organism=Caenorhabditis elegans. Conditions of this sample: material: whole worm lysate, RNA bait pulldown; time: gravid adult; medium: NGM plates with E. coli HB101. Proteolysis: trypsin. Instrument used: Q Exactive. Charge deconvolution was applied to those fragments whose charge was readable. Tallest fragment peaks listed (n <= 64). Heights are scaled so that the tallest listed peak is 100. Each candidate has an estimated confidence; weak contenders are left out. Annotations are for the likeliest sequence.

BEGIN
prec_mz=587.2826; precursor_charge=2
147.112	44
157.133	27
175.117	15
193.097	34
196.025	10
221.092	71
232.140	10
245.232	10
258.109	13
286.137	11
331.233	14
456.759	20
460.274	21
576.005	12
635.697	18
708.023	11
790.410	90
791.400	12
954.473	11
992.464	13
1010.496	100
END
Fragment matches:
y1	147.112
a2	193.097
b2	221.092
y3	331.233
y4	460.274
y7	790.410
y9	1010.496
First choice: YGYGSWEAIK
Certainty: 99%
Modified residues: none
Calculated monoisotopic mass: 1172.5502 Da
Intensity explained: 66%
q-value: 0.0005
Organism: Caenorhabditis elegans
Residues the ladder does not order: G4-W6, A8-I9